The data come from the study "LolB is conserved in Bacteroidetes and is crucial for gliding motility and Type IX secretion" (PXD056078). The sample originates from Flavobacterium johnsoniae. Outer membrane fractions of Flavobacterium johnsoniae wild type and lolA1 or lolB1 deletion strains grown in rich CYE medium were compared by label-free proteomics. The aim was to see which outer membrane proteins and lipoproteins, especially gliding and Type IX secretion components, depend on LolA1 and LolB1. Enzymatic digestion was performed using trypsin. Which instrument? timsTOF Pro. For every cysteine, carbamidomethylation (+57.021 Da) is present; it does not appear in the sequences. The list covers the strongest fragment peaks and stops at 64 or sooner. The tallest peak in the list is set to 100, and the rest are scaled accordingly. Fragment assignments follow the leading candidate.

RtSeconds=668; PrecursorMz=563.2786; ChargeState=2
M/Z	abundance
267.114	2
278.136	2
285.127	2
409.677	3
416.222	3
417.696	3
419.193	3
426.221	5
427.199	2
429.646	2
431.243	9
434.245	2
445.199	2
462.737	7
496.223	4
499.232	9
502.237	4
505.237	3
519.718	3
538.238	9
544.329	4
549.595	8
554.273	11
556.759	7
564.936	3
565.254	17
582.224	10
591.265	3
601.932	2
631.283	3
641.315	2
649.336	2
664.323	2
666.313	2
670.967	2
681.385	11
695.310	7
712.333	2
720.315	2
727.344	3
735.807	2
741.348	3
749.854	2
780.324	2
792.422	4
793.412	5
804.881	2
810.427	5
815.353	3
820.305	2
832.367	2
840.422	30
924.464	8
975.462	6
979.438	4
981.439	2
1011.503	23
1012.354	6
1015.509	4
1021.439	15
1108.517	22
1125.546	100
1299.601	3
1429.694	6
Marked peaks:
mz,ion
431.243,y3
544.329,y4
681.385,y5
810.427,y6
924.464,y7
462.737,y7++
1011.503,y8
582.224,b5
695.310,b6
832.367,b7
979.438,b8
792.422,y6-H2O
793.412,y6-NH3
815.353,b7-NH3
554.273,parent-H2O++
1125.546,parent
Hits:
1. NSNEHLHFK [high]
Modifications: none | Explained intensity: 48% | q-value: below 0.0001 | Measured neutral mass: 1124.543 Da | Order taken from the database: none